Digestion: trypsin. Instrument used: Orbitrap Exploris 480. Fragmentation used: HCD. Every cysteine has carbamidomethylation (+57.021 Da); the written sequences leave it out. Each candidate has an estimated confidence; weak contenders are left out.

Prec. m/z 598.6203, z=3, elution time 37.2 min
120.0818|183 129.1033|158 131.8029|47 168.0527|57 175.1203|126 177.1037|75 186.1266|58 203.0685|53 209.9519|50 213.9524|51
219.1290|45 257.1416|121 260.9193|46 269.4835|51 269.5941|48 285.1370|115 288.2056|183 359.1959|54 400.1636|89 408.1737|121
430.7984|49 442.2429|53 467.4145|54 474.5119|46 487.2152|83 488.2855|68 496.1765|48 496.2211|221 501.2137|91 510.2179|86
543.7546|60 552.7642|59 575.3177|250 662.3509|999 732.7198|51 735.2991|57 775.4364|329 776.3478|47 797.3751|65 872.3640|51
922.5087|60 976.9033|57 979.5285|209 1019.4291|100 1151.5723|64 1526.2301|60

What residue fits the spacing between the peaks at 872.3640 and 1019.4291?
The residue matching the gap of 147.0651 is phenylalanine (F), residue mass 147.0684.

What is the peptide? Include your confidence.
HFDKDGN[+0.9840]GFISSAELR
Chance of being right: 95%
Runners-up: n/a

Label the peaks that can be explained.
175.12 [y1] | 288.21 [y2] | 488.29 [y4] | 575.32 [y5] | 662.35 [y6] | 775.44 [y7] | 922.51 [y8] | 979.53 [y9] | 1151.57 [y11] | 285.14 [b2] | 400.16 [b3] | 408.17 [b7^2+] | 872.36 [b8] | 1019.43 [b9] | 510.22 [b9^2+] | 501.21 [b9-18^2+] | 257.14 [a2] | 359.20 [int ISSA] | 120.08 [imm F]

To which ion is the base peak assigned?
The peak at m/z 662.3509 is the ion y6, which here means the last 6 residues (SSAELR), charge 1+.

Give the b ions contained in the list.
b2, b3, b7, b8 and b9.